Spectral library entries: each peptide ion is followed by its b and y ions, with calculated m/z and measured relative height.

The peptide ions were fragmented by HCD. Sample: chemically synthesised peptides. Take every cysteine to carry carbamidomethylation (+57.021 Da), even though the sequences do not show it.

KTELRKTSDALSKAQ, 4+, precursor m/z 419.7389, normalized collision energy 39
• 147.076 — 27 y1;
• 218.114 — 42 y2;
• 230.150 — 2 b2;
• 273.666 — 1 y5++;
• 314.692 — 1 b5++;
• 346.208 — 24 y3;
• 359.193 — 2 b3;
• 415.238 — 3 b11+++;
• 429.264 — 4 b7++;
• 433.241 — 100 y4;
• 472.780 — 5 b8++;
• 530.293 — 5 b9++;
• 546.325 — 12 y5;
• 565.812 — 5 b10++;
• 617.362 — 2 y6;
• 628.378 — 6 b5;
• 1059.579 — 1 b9

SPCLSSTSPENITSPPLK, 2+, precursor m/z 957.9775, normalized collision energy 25
• 147.113 — 4 y1;
• 185.092 — 5 b2;
• 345.123 — 21 b3;
• 357.250 — 5 y3;
• 454.302 — 100 y4;
• 458.207 — 41 b4;
• 541.334 — 22 y5;
• 545.239 — 25 b5;
• 632.271 — 7 b6;
• 642.382 — 20 y6;
• 733.319 — 10 b7;
• 755.466 — 4 y7;
• 785.920 — 2 y15++;
• 820.351 — 17 b8;
• 865.935 — 12 y16++;
• 869.509 — 7 y8;
• 914.461 — 19 y17++;
• 1046.446 — 2 b10;
• 1095.604 — 95 y10;
• 1160.489 — 2 b11;
• 1182.636 — 62 y11;
• 1273.573 — 10 b12;
• 1283.684 — 34 y12;
• 1370.716 — 47 y13;
• 1374.621 — 7 b13;
• 1457.748 — 77 y14;
• 1461.653 — 19 b14;
• 1570.832 — 18 y15;
• 1730.863 — 8 y16;
• 1768.842 — 2 b17

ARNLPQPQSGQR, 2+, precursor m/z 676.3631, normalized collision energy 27
• 175.119 — 44 y1;
• 228.146 — 15 b2;
• 342.188 — 15 b3;
• 455.272 — 17 b4;
• 672.342 — 49 y6;
• 680.384 — 60 b6;
• 897.454 — 100 y8;
• 905.495 — 17 b8;
• 1010.538 — 14 y9;
• 1124.581 — 45 y10;
• 1177.607 — 37 b11

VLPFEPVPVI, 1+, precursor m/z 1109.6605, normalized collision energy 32
• 132.102 — 1 y1;
• 213.160 — 5 b2;
• 231.170 — 4 y2;
• 310.213 — 10 b3;
• 328.223 — 100 y3;
• 427.292 — 3 y4;
• 457.281 — 2 b4;
• 524.344 — 17 y5;
• 586.324 — 11 b5;
• 653.387 — 2 y6;
• 683.376 — 10 b6;
• 782.445 — 6 b7;
• 879.497 — 2 b8;
• 897.508 — 6 y8;
• 978.566 — 1 b9;
• 1010.592 — 1 y9

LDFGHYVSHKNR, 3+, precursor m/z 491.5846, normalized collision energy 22
• 175.119 — 1 y1;
• 229.118 — 21 b2;
• 277.662 — 4 y4++;
• 289.162 — 2 y2;
• 321.178 — 3 y5++;
• 370.712 — 2 y6++;
• 376.187 — 2 b3;
• 417.257 — 6 y3;
• 433.208 — 1 b4;
• 452.243 — 6 y7++;
• 520.773 — 15 y8++;
• 528.749 — 3 b9++;
• 549.284 — 34 y9++;
• 554.316 — 1 y4;
• 570.267 — 2 b5;
• 592.796 — 4 b10++;
• 622.818 — 100 y10++;
• 641.348 — 4 y5;
• 649.817 — 1 b11++;
• 680.331 — 64 y11++;
• 733.330 — 1 b6;
• 740.416 — 2 y6;
• 903.480 — 2 y7;
• 919.431 — 1 b8

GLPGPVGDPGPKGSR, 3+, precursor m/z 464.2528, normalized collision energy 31
• 171.113 — 2 b2;
• 175.119 — 1 y1;
• 224.137 — 1 y4++;
• 262.151 — 1 y2;
• 268.166 — 1 b3;
• 272.664 — 4 y5++;
• 301.174 — 3 y6++;
• 319.172 — 2 y3;
• 325.187 — 1 b4;
• 349.701 — 100 y7++;
• 407.214 — 1 y8++;
• 435.725 — 4 y9++;
• 447.267 — 1 y4;
• 485.259 — 3 y10++;
• 533.786 — 10 y11++;
• 544.320 — 3 y5;
• 562.296 — 13 y12++;
• 601.342 — 3 y6;
• 610.823 — 4 y13++;
• 693.357 — 1 b8;
• 698.394 — 12 y7;
• 813.421 — 1 y8;
• 870.443 — 2 y9;
• 969.511 — 1 y10;
• 1066.564 — 1 y11;
• 1123.585 — 1 y12

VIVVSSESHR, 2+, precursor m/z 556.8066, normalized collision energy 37
• 175.119 — 21 y1;
• 213.160 — 95 b2;
• 308.146 — 1 y5++;
• 312.178 — 4 y2;
• 312.228 — 23 b3;
• 351.662 — 4 y6++;
• 399.210 — 15 y3;
• 401.196 — 4 y7++;
• 411.297 — 1 b4;
• 450.730 — 4 y8++;
• 507.272 — 1 y9++;
• 528.253 — 6 y4;
• 615.284 — 19 y5;
• 702.317 — 96 y6;
• 801.385 — 80 y7;
• 900.453 — 100 y8;
• 1013.537 — 4 y9

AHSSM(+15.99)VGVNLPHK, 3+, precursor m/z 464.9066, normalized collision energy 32
• 147.113 — 18 y1;
• 209.103 — 35 b2;
• 247.658 — 1 y4++;
• 265.605 — 19 b5++;
• 284.172 — 23 y2;
• 296.135 — 6 b3;
• 304.679 — 4 y5++;
• 315.139 — 9 b6++;
• 343.650 — 14 b7++;
• 354.214 — 3 y6++;
• 381.224 — 100 y3;
• 382.724 — 3 y7++;
• 383.167 — 18 b4;
• 393.184 — 2 b8++;
• 432.259 — 1 y8++;
• 494.309 — 12 y4;
• 505.776 — 1 y9++;
• 506.748 — 1 b10++;
• 530.203 — 68 b5;
• 592.808 — 1 y11++;
• 608.352 — 49 y5;
• 629.271 — 9 b6;
• 686.293 — 30 b7;
• 707.420 — 17 y6;
• 764.441 — 42 y7;
• 785.361 — 5 b8;
• 863.510 — 8 y8;
• 899.404 — 5 b9;
• 1012.488 — 2 b10